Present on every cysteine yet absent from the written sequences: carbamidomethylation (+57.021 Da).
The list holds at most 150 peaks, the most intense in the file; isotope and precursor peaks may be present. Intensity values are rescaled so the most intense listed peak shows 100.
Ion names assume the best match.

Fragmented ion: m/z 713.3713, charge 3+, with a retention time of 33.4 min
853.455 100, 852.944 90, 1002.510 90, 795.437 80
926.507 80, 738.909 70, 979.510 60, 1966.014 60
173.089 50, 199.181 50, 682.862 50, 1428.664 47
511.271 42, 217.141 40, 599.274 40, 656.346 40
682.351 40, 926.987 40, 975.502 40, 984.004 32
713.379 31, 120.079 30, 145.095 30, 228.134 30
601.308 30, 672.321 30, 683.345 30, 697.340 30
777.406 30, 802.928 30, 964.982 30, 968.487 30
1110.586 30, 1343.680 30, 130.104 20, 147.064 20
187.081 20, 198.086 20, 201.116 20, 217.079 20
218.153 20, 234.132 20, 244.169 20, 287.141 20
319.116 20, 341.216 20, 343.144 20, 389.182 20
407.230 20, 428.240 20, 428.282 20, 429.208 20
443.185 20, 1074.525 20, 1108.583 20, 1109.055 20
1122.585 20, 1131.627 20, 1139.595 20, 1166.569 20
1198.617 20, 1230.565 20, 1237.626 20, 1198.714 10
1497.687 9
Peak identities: imm. F at 120.079, a2 at 145.095, b2 at 173.089, internal LIN at 341.216, y9 2+ at 511.271, y12 2+ at 682.351, y13 2+ at 738.909, y14 2+ at 795.437, y15 2+ at 852.944, y16 2+ at 926.507, b9 at 1002.510, y17 at 1966.014
Matches: {"TANFDLINIDTSVANAFRR": "probable, 90%"}
Modifications: none
Monoisotopic mass: 2137.0916 Da
Matched intensity: 32%
Bond coverage: 8 of 18

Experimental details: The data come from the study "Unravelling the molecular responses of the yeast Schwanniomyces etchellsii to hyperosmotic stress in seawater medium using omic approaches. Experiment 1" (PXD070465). Schwanniomyces etchellsii was grown in freshwater-based (YPD) or seawater-based (SW-YPD) medium and sampled at different growth stages. Proteomes were compared to find molecular features behind its halotolerance. Sample details: organism: Schwanniomyces etchellsii; strain: CECT 11406; material: yeast cells. Digestion of the proteins employed trypsin. What were the spectra measured on? TripleTOF 6600+.